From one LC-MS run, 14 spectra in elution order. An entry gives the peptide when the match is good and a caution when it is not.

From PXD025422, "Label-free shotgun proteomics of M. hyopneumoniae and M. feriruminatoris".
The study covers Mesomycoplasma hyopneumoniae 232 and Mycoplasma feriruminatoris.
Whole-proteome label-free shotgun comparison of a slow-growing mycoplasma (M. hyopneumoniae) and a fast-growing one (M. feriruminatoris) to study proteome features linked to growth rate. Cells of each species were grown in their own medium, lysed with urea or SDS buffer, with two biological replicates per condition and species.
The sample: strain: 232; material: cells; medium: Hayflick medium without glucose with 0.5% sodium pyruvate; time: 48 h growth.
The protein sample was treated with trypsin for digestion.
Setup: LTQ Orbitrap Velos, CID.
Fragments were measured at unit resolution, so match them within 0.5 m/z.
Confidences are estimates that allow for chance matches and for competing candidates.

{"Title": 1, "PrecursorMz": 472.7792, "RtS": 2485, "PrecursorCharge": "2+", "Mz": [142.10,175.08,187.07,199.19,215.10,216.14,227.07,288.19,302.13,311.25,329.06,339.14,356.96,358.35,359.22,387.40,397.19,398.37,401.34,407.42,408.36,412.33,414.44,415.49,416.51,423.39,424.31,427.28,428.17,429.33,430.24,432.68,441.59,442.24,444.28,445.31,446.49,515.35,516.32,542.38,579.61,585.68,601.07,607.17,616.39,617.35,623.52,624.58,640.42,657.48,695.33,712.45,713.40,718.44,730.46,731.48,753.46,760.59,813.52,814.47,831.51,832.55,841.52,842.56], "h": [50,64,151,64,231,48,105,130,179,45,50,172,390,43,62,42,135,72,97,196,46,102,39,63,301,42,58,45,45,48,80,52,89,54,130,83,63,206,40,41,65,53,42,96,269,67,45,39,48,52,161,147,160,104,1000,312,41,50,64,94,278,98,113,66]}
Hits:
  ITNTNILR - very high
Modified residues: none
Intensity explained: 62%
Bonds covered: 7 of 7
Measured neutral mass: 943.544 Da
Residues the ladder does not order: none
Fragment annotation: y1+ at 175.08, a2+ at 187.07, b2+ at 215.10, y2+ at 288.19, b3-H2O+ at 311.25, y6-H2O++ at 356.96, y3+ at 401.34, y7-H2O++ at 407.42, b4-H2O+ at 412.33, y7++ at 416.51, b4+ at 430.24, y4+ at 515.35, y5+ at 616.39, y5+ isotope at 617.35, b6-NH3+ at 640.42, b6+ at 657.48, y6-H2O+ at 712.45, y6-NH3+ at 713.40, y6+ at 730.46, y6+ isotope at 731.48, b7-NH3+ at 753.46, y7-H2O+ at 813.52, y7-NH3+ at 814.47, y7+ at 831.51, y7+ isotope at 832.55

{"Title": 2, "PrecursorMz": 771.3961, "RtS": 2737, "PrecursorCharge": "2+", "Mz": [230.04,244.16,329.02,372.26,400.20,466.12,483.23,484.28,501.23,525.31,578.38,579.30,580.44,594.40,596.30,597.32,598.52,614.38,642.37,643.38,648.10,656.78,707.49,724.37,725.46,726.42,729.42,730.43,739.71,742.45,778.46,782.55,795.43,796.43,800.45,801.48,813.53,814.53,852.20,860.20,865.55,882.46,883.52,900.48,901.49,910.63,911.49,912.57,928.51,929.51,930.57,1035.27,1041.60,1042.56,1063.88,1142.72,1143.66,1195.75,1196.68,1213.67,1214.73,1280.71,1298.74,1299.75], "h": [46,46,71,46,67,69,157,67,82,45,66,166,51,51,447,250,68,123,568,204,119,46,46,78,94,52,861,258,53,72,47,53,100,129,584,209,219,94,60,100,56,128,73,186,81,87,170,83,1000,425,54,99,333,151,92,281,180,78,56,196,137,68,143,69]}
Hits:
  N(+0.98)NVATIQASPETAPK - low
  NN(+0.98)VATIQASPETAPK - low
Measured neutral mass: 1540.778 Da
Fragment annotation under the best match: b2+ at 230.04, y2+ at 244.16, a4+ at 372.26, b4+ at 400.20, b5-H2O+ at 483.23, b5+ at 501.23, b6-H2O+ at 596.30, b6+ at 614.38, y6+ at 642.37, y6+ isotope at 643.38, y13-H2O++ at 648.10, b7-H2O+ at 724.37, b7-NH3+ at 725.46, b7-NH3+ isotope at 726.42, y7+ at 729.42, y7+ isotope at 730.43, b7+ at 742.45, y8-H2O+ at 782.55, b8-H2O+ at 795.43, b8-NH3+ at 796.43, y8+ at 800.45, y8+ isotope at 801.48, b8+ at 813.53, b8+ isotope at 814.53, b9-H2O+ at 882.46, b9+ at 900.48, b9+ isotope at 901.49, y9-NH3+ at 911.49, y9-NH3+ isotope at 912.57, y9+ at 928.51, y9+ isotope at 929.51, y10+ at 1041.60, y10+ isotope at 1042.56, y11+ at 1142.72, y11+ isotope at 1143.66, y12-H2O+ at 1195.75, y12+ at 1213.67, y12+ isotope at 1214.73, b13-H2O+ at 1280.71, b13+ at 1298.74, b13+ isotope at 1299.75

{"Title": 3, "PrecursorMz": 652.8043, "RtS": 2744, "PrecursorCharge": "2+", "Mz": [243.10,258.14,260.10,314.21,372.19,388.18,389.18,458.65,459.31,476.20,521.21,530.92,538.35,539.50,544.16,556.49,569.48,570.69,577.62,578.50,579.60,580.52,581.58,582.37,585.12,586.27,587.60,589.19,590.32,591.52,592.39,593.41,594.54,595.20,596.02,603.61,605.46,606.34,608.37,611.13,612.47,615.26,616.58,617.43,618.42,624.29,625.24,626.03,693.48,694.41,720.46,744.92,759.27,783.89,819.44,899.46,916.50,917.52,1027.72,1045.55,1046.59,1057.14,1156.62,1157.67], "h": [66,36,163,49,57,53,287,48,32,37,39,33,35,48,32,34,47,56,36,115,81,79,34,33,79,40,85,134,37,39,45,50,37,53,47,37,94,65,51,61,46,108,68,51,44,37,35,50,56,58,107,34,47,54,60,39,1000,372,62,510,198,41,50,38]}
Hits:
  MQEPVN(+0.98)EELSK - high
Modified residues: deamidation on N6
Intensity explained: 57%
Bonds covered: 6 of 10
Measured neutral mass: 1303.594 Da
Residues the ladder does not order: E7-K11
Fragment annotation: b2-NH3+ at 243.10, b2+ at 260.10, b3-NH3+ at 372.19, b3+ at 389.18, y10-H2O++ at 578.50, y10++ at 587.60, y5+ at 605.46, y6+ at 720.46, y7+ at 819.44, y8-NH3+ at 899.46, y8+ at 916.50, y8+ isotope at 917.52, y9+ at 1045.55, y9+ isotope at 1046.59, y10-NH3+ at 1156.62, y10-NH3+ isotope at 1157.67

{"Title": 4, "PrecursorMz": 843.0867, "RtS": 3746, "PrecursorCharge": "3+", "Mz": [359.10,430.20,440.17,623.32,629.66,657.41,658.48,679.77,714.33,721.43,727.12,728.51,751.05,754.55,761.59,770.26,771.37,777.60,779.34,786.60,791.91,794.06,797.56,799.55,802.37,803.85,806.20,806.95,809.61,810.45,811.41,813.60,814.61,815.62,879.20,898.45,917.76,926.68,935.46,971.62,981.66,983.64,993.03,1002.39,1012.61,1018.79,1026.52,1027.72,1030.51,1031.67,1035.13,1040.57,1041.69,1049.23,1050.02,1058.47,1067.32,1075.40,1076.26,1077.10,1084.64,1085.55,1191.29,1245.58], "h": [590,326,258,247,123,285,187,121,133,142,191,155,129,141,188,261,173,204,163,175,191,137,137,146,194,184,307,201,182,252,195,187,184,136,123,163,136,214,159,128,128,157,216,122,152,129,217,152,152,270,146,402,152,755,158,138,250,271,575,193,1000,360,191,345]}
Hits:
  IHQTNFSSDLNENQQINLAPDK selected as M+1 - moderate
  IHQTNFSSDLN(+0.98)ENQQINLAPDK - very low
Measured neutral mass: 2526.238 Da (M+1 peak)
Fragment annotation under the best match: y3+ at 359.10, y4+ at 430.20, b11++ at 629.66, y6+ at 657.41, b13++ at 751.05, y7+ at 770.26, y14++ or b14-H2O++ at 806.20, b7-H2O+ at 810.45, b15++ at 879.20, y8+ at 898.45, b16++ at 935.46, y9+ at 1026.52, b9+ at 1030.51, b18++ at 1049.23, b19++ at 1084.64

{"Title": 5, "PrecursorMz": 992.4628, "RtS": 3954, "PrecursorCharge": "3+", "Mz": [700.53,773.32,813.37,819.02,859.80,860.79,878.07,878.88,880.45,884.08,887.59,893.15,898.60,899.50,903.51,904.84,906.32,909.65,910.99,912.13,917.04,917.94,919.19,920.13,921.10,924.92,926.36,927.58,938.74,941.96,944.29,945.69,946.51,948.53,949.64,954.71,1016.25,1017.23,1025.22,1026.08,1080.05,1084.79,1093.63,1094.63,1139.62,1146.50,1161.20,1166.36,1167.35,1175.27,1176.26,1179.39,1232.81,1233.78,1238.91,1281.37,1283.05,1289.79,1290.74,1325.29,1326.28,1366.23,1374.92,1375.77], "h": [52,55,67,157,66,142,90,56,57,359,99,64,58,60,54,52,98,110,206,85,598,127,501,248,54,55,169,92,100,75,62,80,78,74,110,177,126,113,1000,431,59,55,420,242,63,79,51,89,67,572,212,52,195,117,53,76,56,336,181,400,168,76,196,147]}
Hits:
  LLVANDYHPDSIYGRDEEAYNSYNR selected as M+1 - high
Modified residues: none
Intensity explained: 52%
Bonds covered: 12 of 24
Measured neutral mass: 2974.367 Da (M+1 peak)
Residues the ladder does not order: P9-D10, S11-I12, Y13-E18, Y20-R25
Fragment annotation: y13++ at 819.02, y22+++ at 884.08, y7+ at 887.59, y23+++ at 917.04, y15++ at 919.19, b8+ at 926.36, y24+++ at 954.71, y8+ or y17-H2O++ at 1016.25, y17++ at 1025.22, b19++ at 1080.05, y18++ at 1093.63, y19++ at 1175.27, y20++ at 1232.81, y21++ at 1289.79, y22++ at 1325.29, y23++ at 1374.92

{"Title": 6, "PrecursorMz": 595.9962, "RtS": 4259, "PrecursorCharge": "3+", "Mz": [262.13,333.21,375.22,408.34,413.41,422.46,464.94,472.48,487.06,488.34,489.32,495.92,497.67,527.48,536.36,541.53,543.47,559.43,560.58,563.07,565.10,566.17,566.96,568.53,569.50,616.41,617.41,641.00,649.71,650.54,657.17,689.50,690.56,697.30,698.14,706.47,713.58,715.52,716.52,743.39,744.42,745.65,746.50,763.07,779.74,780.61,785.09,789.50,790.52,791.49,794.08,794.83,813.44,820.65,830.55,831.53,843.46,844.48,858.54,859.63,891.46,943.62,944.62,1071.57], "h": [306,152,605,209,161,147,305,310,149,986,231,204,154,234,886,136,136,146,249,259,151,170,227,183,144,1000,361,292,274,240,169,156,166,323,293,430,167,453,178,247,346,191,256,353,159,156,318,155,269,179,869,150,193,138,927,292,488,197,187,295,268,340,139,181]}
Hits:
  VKN(+0.98)GEGGTVIDVQILSR - high
Modified residues: deamidation on N3
Intensity explained: 54%
Bonds covered: 8 of 16
Measured neutral mass: 1784.967 Da
Residues the ladder does not order: V1-T8, S16-R17
Fragment annotation: y2+ at 262.13, y3+ at 375.22, b9-H2O++ at 413.41, b9++ at 422.46, y8++ at 472.48, y4+ at 488.34, y4+ isotope at 489.32, b11-H2O++ at 527.48, b11++ at 536.36, y5+ at 616.41, y5+ isotope at 617.41, b13-H2O++ at 641.00, b14++ at 706.47, y6+ at 715.52, y6+ isotope at 716.52, b8+ at 744.42, b15++ at 763.07, y7-NH3+ at 813.44, y7+ at 830.55, y7+ isotope at 831.53, b9+ at 843.46, b9+ isotope at 844.48, y8+ at 943.62, y8+ isotope at 944.62, b11+ at 1071.57

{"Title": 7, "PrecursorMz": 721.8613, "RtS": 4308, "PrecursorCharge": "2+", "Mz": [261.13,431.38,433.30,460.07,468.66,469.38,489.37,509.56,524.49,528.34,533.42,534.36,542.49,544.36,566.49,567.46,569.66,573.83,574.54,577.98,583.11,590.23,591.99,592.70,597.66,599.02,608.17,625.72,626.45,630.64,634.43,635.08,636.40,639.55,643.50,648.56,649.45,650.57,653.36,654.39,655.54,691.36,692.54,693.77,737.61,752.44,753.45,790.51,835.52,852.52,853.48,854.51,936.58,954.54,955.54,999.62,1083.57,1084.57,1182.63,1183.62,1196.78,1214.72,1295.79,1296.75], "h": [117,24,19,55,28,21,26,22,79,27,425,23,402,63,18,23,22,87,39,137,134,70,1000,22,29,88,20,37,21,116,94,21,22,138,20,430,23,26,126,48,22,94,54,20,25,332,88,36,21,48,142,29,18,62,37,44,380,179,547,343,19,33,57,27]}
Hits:
  RFEGYVTTEVLE - very high
Modified residues: none
Intensity explained: 77%
Bonds covered: 8 of 11
Measured neutral mass: 1441.708 Da
Residues the ladder does not order: R1-E3, G4-Y5
Fragment annotation: y2+ at 261.13, b3+ at 433.30, y4+ at 489.37, b9-H2O++ at 533.42, b9++ at 542.49, y5+ at 590.23, b10++ at 591.99, b5-NH3+ at 636.40, b11-H2O++ at 639.55, b11++ at 648.56, b5+ at 653.36, b5+ isotope at 654.39, y6+ at 691.36, y6+ isotope at 692.54, b6+ at 752.44, b6+ isotope at 753.45, y7+ at 790.51, b7-H2O+ at 835.52, b7+ at 853.48, b7+ isotope at 854.51, b8-H2O+ at 936.58, b8+ at 954.54, b8+ isotope at 955.54, b9+ at 1083.57, b9+ isotope at 1084.57, b10+ at 1182.63, b10+ isotope at 1183.62, b11+ at 1295.79, b11+ isotope at 1296.75

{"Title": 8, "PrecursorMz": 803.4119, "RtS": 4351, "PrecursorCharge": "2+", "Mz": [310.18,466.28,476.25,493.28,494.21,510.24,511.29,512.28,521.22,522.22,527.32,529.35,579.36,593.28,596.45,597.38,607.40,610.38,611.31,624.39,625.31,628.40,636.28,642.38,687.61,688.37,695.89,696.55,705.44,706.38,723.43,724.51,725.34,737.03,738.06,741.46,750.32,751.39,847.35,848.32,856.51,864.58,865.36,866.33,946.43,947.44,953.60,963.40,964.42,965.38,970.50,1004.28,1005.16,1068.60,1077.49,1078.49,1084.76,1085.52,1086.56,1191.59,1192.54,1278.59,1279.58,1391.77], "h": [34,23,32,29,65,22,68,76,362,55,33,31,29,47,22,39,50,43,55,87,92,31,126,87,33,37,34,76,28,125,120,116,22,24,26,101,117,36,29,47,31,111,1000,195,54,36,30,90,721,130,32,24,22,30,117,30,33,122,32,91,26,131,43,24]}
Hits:
  LTLSNLVN(+0.98)NDPNYK - moderate
  LTLSNLVNN(+0.98)DPNYK - very low
Measured neutral mass: 1604.809 Da
Fragment annotation under the best match: b5-H2O+ at 511.29, b5-NH3+ at 512.28, y4+ at 521.22, y4+ isotope at 522.22, b5+ at 529.35, y10++ at 596.45, b6-H2O+ at 624.39, b6-NH3+ at 625.31, y5+ at 636.28, b6+ at 642.38, b7-H2O+ at 723.43, b7+ at 741.46, y6+ at 750.32, y6+ isotope at 751.39, y7-H2O+ at 847.35, y7-NH3+ at 848.32, b8+ at 856.51, y7+ at 865.36, y7+ isotope at 866.33, y8-H2O+ at 946.43, y8+ at 964.42, y8+ isotope at 965.38, b9+ at 970.50, b10-NH3+ at 1068.60, y9+ at 1077.49, y9+ isotope at 1078.49, b10+ at 1085.52, b10+ isotope at 1086.56, y10+ at 1191.59, y10+ isotope at 1192.54, y11+ at 1278.59, y12+ at 1391.77

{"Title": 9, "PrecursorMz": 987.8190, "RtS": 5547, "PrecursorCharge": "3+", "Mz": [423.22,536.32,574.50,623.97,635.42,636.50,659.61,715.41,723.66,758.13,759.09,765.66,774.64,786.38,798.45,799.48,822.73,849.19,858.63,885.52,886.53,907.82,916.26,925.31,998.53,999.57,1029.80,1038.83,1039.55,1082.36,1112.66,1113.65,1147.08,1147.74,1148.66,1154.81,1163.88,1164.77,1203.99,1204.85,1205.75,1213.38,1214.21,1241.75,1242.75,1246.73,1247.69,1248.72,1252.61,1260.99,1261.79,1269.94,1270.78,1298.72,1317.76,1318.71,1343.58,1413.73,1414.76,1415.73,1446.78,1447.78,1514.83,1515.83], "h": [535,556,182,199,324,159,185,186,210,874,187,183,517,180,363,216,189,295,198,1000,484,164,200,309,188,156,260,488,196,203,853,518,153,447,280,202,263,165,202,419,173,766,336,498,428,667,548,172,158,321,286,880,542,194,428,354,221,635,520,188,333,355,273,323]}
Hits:
  ISFLANKDEEVAETN(+0.98)GEN(+0.98)LSYVIFEK - very low
  ISFLANKDEEVAETN(+0.98)GENLSYVIFEK selected as M+1 - very low
  ISFLAN(+0.98)KDEEVAETN(+0.98)GENLSYVIFEK - very low
Measured neutral mass: 2960.435 Da
Fragment annotation under the best match: y3+ at 423.22, y4+ at 536.32, b10++ at 574.50, b11++ at 623.97, y5+ at 635.42, y5+ isotope at 636.50, b12++ at 659.61, b14-H2O++ at 765.66, b14++ at 774.64, y6+ at 798.45, y6+ isotope at 799.48, y15++ at 858.63, y7+ at 885.52, y7+ isotope at 886.53, y16++ at 907.82, b17++ at 925.31, y8+ at 998.53, y9+ at 1113.65, b10+ at 1147.74, b10+ isotope at 1148.66, y10+ at 1242.75, b11+ at 1246.73, b11+ isotope at 1247.69, y23-H2O++ at 1298.72, b12+ at 1317.76, b12+ isotope at 1318.71, b24++ at 1343.58, y12+ at 1414.76, y12+ isotope at 1415.73, b13+ at 1446.78, b13+ isotope at 1447.78, y13+ at 1515.83

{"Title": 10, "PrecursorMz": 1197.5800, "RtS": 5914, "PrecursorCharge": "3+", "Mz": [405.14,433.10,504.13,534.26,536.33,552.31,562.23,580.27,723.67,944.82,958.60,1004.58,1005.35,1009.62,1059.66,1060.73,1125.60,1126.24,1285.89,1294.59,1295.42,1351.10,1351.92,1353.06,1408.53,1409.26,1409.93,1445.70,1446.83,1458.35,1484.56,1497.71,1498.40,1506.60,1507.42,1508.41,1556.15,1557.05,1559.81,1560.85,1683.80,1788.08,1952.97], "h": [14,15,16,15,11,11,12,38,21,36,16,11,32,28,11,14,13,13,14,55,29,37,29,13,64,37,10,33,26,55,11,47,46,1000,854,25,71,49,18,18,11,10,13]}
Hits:
  FSDMVPVDLENNVLETN(+0.98)LNPSSDTPTHSLIYK - low
  FSDMVPVDLENNVLETNLN(+0.98)PSSDTPTHSLIYK - very low
Measured neutral mass: 3589.718 Da
Fragment annotation under the best match: b5+ at 580.27, y13++ at 723.67, y17++ at 944.82, y18++ at 1009.62, y23++ at 1294.59, y24++ at 1351.10, y25++ at 1408.53, y13+ at 1445.70, y13+ isotope at 1446.83, y27++ at 1506.60, y28++ at 1556.15

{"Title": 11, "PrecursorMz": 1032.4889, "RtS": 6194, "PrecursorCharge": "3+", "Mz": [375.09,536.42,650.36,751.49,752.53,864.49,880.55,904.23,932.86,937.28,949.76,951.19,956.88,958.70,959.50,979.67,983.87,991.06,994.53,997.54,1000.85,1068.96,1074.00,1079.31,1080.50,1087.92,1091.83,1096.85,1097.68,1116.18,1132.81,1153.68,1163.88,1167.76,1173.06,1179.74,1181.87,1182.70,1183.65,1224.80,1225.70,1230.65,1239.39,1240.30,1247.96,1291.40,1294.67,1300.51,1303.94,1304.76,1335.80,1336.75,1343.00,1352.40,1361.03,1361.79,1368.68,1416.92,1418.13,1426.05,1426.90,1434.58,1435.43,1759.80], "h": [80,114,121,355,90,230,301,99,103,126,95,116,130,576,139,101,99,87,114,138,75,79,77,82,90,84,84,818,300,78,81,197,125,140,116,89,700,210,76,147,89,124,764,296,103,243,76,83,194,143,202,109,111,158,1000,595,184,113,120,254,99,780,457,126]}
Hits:
  NLFN(+0.98)EN(+0.98)GLEFRPFFGSGSTDITNFQNK - low
Measured neutral mass: 3094.445 Da
Fragment annotation: b3+ at 375.09, y4+ at 536.42, y5+ at 650.36, y6+ at 751.49, y6+ isotope at 752.53, y7+ or b14++ at 864.49, y16++ at 880.55, y17-H2O++ at 949.76, y17++ at 958.70, y8+ at 979.67, y9+ at 1080.50, y19++ at 1096.85, y10+ at 1167.76, y21++ at 1181.87, y11+ at 1224.80, y11+ isotope at 1225.70, y22++ at 1239.39, y23++ at 1303.94, y24-H2O++ at 1352.40, y24++ at 1361.03, y13+ at 1368.68, b25++ at 1418.13, y25++ at 1434.58, y16+ at 1759.80

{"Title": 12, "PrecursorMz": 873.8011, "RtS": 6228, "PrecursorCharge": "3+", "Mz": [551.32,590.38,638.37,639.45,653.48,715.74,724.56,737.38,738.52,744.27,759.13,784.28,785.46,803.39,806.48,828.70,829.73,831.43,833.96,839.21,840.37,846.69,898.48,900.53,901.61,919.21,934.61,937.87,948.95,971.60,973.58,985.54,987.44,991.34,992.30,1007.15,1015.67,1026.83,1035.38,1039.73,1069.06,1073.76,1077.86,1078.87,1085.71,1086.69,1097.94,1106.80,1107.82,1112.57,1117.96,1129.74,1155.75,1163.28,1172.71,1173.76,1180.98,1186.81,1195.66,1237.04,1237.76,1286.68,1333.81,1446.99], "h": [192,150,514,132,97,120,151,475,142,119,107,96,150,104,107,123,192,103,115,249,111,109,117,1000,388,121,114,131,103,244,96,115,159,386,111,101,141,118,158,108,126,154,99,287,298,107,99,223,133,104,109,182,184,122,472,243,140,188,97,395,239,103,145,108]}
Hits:
  SFINKPGLTDLFISNAYVSSGFIK selected as M+1 - low
  SFINKPGLTDLFISN(+0.98)AYVSSGFIK - very low
Measured neutral mass: 2618.381 Da (M+1 peak)
Fragment annotation under the best match: y5+ at 551.32, b5+ at 590.38, y6+ at 638.37, y6+ isotope at 639.45, y7+ at 737.38, y7+ isotope at 738.52, b7+ at 744.27, y8+ at 900.53, y8+ isotope at 901.61, y9+ at 971.60, b18++ at 991.34, b10+ at 1073.76, y10+ at 1085.71, y10+ isotope at 1086.69, b21++ at 1106.80, y11+ at 1172.71, y11+ isotope at 1173.76, b11+ at 1186.81, b23++ at 1237.04, b12+ at 1333.81, b13+ at 1446.99

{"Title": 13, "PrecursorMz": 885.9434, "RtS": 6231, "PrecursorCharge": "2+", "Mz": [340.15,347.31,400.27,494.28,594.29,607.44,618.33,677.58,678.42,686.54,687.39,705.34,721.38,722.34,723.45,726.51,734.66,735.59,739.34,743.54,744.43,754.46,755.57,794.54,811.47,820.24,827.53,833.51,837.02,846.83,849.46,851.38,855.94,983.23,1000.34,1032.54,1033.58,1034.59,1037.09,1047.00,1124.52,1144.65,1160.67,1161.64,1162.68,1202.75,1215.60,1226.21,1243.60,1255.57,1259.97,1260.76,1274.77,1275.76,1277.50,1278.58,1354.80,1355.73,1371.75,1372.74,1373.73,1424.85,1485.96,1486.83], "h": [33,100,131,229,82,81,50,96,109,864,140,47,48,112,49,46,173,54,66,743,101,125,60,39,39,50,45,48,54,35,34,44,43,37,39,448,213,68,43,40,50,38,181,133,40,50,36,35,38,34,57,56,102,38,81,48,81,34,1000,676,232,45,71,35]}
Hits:
  N(+0.98)GLNPNQYDFIFSLK - moderate
  NGLN(+0.98)PNQYDFIFSLK - very low
Measured neutral mass: 1769.872 Da
Fragment annotation under the best match: y3+ at 347.31, b4+ at 400.27, y4+ at 494.28, b6-NH3+ at 594.29, y5+ at 607.44, y11-H2O++ at 677.58, y11++ at 686.54, b7-H2O+ at 721.38, b7-NH3+ at 722.34, b7-NH3+ isotope at 723.45, y12-H2O++ at 734.66, b7+ at 739.34, y12++ at 743.54, y6+ at 754.46, y6+ isotope at 755.57, y8+ at 1032.54, y8+ isotope at 1033.58, y9+ at 1160.67, y9+ isotope at 1161.64, y10+ at 1274.77, y10+ isotope at 1275.76, b11+ at 1277.50, b11+ isotope at 1278.58, y11-NH3+ at 1354.80, y11-NH3+ isotope at 1355.73, y11+ at 1371.75, y11+ isotope at 1372.74, b12+ at 1424.85

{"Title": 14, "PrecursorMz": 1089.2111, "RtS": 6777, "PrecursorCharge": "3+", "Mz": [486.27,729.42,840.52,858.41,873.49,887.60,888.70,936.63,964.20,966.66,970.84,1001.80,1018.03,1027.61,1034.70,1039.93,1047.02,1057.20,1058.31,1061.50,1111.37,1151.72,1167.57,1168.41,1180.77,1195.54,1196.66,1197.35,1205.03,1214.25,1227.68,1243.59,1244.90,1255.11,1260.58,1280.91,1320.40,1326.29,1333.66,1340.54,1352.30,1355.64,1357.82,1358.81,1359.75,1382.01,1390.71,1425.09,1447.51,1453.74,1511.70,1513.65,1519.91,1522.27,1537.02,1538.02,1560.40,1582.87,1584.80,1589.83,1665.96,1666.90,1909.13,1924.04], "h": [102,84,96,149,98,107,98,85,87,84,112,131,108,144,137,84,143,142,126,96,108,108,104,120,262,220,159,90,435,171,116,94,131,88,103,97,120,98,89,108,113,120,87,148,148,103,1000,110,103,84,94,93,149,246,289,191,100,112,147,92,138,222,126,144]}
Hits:
  N(+0.98)LIQEQNLEIVEIEEIEEEIQNENPQK - very low
  NLIQEQN(+0.98)LEIVEIEEIEEEIQNENPQK - very low
  NLIQEQNLEIVEIEEIEEEIQNENPQK selected as M+1 - very low
  NLIQEQNLEIVEIEEIEEEIQ(+0.98)NENPQK - very low
Measured neutral mass: 3264.611 Da
Fragment annotation under the best match: y4+ at 486.27, y6+ at 729.42, y7-NH3+ at 840.52, b8-H2O+ at 936.63, b20++ at 1205.03, b22++ at 1326.29, y11+ at 1357.82, b23-H2O++ at 1382.01, b23++ at 1390.71, y12-NH3+ or y24-H2O++ at 1453.74, b26++ at 1560.40, b14+ at 1666.90, b16+ at 1909.13